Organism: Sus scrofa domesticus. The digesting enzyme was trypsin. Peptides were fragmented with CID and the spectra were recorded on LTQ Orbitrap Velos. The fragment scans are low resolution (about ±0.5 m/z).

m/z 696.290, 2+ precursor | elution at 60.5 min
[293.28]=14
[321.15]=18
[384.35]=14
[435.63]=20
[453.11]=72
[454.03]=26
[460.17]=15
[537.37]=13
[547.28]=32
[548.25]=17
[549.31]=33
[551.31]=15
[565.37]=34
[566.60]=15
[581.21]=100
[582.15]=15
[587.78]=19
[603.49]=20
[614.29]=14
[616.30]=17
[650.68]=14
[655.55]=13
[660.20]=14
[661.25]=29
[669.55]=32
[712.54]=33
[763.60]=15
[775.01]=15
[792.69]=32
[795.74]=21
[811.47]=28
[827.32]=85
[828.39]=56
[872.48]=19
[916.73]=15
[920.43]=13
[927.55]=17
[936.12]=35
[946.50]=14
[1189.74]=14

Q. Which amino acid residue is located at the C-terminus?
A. Asparagine, N.

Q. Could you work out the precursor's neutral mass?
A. 1390.565 Da. Working: subtract the proton mass 1.00728 from the m/z, then multiply by 2.

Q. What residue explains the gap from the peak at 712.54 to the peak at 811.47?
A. A gap of 98.93 fits valine (V), residue mass 99.07.

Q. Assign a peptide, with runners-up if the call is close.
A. SNSLYFVQC[+57.0215]C[+57.0215]N (99%)

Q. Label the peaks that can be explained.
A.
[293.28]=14 y2
[321.15]=18 ?
[384.35]=14 b4-H2O
[435.63]=20 ?
[453.11]=72 y3
[454.03]=26 y3 13C
[460.17]=15 ?
[537.37]=13 ?
[547.28]=32 b5-H2O
[548.25]=17 ?
[549.31]=33 ?
[551.31]=15 ?
[565.37]=34 b5
[566.60]=15 ?
[581.21]=100 y4
[582.15]=15 y4 13C
[587.78]=19 ?
[603.49]=20 ?
[614.29]=14 ?
[616.30]=17 ?
[650.68]=14 ?
[655.55]=13 ?
[660.20]=14 ?
[661.25]=29 ?
[669.55]=32 ?
[712.54]=33 b6
[763.60]=15 ?
[775.01]=15 ?
[792.69]=32 ?
[795.74]=21 ?
[811.47]=28 b7
[827.32]=85 y6
[828.39]=56 y6 13C
[872.48]=19 ?
[916.73]=15 ?
[920.43]=13 ?
[927.55]=17 ?
[936.12]=35 ?
[946.50]=14 ?
[1189.74]=14 ?

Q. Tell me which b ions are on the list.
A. b5, b6 and b7.

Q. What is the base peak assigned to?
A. m/z 581.21 is identified as y4, representing the last 4 residues (QCCN), charge 1+.